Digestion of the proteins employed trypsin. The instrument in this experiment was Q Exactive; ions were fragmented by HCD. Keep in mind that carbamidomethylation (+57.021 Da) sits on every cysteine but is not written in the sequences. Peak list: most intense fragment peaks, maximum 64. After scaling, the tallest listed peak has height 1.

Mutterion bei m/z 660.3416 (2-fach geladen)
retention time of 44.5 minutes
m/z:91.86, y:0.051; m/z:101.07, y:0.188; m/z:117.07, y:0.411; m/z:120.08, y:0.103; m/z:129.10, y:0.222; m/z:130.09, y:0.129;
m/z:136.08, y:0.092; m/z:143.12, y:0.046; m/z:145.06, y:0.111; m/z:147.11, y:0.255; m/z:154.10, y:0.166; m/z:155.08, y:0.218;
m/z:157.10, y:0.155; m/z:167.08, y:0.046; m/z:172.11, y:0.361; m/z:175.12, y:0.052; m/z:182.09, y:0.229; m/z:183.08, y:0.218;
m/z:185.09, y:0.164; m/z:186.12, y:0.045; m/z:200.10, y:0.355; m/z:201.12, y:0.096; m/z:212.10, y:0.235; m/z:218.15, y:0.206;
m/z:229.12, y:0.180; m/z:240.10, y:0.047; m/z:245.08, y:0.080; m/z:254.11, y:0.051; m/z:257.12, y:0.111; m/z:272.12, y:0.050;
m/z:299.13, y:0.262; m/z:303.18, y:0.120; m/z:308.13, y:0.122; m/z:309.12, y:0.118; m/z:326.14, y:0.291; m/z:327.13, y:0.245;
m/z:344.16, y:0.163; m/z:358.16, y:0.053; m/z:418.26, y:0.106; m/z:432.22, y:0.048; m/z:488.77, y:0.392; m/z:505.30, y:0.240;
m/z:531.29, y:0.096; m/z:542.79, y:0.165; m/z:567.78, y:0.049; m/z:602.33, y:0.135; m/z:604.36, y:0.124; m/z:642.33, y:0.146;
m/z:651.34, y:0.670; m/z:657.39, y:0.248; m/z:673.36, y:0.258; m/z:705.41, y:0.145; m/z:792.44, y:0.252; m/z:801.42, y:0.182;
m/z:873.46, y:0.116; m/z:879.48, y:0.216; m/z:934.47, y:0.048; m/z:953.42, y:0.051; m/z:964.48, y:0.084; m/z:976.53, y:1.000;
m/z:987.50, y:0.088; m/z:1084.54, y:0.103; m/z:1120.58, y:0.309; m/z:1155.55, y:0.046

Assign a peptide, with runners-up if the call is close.
1) QAGSPSSTVSSLAK (confidence 99%)

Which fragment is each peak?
{"y1": 147.11, "y2": 218.15, "y4": 418.26, "y5": 505.30, "y6": 604.36, "y7": 705.41, "y8": 792.44, "y9": 879.48, "y10": 976.53, "y10^2": 488.77, "y12": 1120.58, "b2": 200.10, "b3": 257.12, "b4": 344.16, "y1-18": 129.10, "y1-17": 130.09, "y2-17": 201.12, "b2-18": 182.09, "b2-17": 183.08, "b3-17": 240.10, "b4-18": 326.14, "b4-17": 327.13, "a1": 101.07, "a2": 172.11, "parent-18^2": 651.34, "internal GS-28": 117.07, "internal GS": 145.06, "internal SP-28": 157.10, "internal SP-18": 167.08, "internal SP": 185.09, "internal SPS-18": 254.11, "internal SPS": 272.12}

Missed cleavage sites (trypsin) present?
No missed sites.

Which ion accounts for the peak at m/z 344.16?
The ion at m/z 344.16 is b4, corresponding to the first 4 residues (QAGS), charge 1+.

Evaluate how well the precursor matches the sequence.
The computed m/z is 660.3437; the error is therefore -3.2 ppm.